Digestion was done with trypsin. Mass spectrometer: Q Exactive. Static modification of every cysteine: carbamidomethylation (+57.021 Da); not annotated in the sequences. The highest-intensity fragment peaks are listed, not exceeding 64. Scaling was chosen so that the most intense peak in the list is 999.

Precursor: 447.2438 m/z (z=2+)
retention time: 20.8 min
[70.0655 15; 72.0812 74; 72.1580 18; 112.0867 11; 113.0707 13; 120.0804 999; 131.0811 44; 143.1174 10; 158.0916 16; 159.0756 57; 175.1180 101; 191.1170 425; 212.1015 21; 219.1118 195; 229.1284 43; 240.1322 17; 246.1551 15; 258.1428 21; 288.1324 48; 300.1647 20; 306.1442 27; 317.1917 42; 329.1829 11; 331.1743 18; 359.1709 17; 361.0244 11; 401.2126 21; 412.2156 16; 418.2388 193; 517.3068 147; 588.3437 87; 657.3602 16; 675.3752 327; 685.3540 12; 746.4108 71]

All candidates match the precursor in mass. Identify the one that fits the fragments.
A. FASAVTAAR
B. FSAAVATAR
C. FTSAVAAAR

Answer: A

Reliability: firm, 99%
Peaks accounted for:
ion	m/z
Imm-F	120.0804
a2	191.1170
y7	675.3752
b2	219.1118
y4	418.2388
y5	517.3068
y1	175.1180
y6	588.3437
Imm-V	72.0812
y8	746.4108
internal AS	159.0756
b3-18	288.1324
internal AS-28	131.0811
y2-17	229.1284
y3	317.1917
b3	306.1442
internal SAV	258.1428
y4-17	401.2126
y3-17	300.1647
internal SAV-18	240.1322
b4-18	359.1709
y7-18	657.3602
y1-17	158.0916
y2	246.1551
y7-18^2	329.1829
Imm-R-17	112.0867